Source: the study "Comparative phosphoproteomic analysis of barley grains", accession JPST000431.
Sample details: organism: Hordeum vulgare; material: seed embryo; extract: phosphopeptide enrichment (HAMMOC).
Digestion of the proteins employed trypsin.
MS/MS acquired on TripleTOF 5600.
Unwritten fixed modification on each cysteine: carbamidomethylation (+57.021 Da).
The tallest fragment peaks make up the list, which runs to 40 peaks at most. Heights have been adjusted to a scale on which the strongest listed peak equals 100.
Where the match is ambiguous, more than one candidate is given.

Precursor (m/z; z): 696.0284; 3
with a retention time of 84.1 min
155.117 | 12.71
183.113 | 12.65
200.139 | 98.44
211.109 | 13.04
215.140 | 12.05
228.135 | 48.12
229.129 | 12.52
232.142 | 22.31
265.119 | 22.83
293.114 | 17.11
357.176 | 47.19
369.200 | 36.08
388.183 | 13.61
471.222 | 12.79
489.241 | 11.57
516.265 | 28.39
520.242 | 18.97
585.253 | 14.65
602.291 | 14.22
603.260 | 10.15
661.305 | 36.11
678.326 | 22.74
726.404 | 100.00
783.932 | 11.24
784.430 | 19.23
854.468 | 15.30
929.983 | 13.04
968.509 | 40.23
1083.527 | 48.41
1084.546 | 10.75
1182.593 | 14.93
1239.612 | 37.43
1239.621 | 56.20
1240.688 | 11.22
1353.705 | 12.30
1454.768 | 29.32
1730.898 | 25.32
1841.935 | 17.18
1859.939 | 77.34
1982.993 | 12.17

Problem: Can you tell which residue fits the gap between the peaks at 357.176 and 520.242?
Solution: The step is 163.066; tyrosine (Y) has residue mass 163.063 and matches it.

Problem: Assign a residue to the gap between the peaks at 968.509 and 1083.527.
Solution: That is a gap of 115.018, so it matches aspartate (D) (residue mass 115.027).

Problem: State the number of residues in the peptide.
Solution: 18 residues long.

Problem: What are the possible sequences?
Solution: NIEYLTLGVDNQPLFHGR
Reliability: 99%

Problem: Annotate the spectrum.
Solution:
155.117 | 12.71 unassigned
183.113 | 12.65 unassigned
200.139 | 98.44 a_2+
211.109 | 13.04 b_2-NH3+
215.140 | 12.05 int(LT)
228.135 | 48.12 b_2+
229.129 | 12.52 unassigned
232.142 | 22.31 y_2+
265.119 | 22.83 int(EY-CO)
293.114 | 17.11 int(EY)
357.176 | 47.19 b_3+
369.200 | 36.08 y_3+
388.183 | 13.61 unassigned
471.222 | 12.79 unassigned
489.241 | 11.57 unassigned
516.265 | 28.39 y_4+
520.242 | 18.97 b_4+
585.253 | 14.65 unassigned
602.291 | 14.22 unassigned
603.260 | 10.15 unassigned
661.305 | 36.11 unassigned
678.326 | 22.74 unassigned
726.404 | 100.00 y_6+
783.932 | 11.24 y_14++
784.430 | 19.23 y_14++ 13C
854.468 | 15.30 y_7+
929.983 | 13.04 y_16++
968.509 | 40.23 y_8+
1083.527 | 48.41 y_9+
1084.546 | 10.75 unassigned
1182.593 | 14.93 y_10+
1239.612 | 37.43 unassigned
1239.621 | 56.20 y_11+
1240.688 | 11.22 unassigned
1353.705 | 12.30 unassigned
1454.768 | 29.32 unassigned
1730.898 | 25.32 unassigned
1841.935 | 17.18 y_16-NH3+
1859.939 | 77.34 unassigned
1982.993 | 12.17 unassigned

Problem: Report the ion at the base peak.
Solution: At m/z 726.404: y_6+, corresponding to the last 6 residues (PLFHGR), charge 1+.

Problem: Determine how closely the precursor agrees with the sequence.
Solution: The error is -0.5 ppm, given a calculated m/z of 696.0287.

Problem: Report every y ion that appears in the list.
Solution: y2, y3, y4, y6, y7, y8, y9, y10, y11, y14 and y16.

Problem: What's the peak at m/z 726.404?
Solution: The ion y_6+ accounts for m/z 726.404: the last 6 residues (PLFHGR), charge 1+.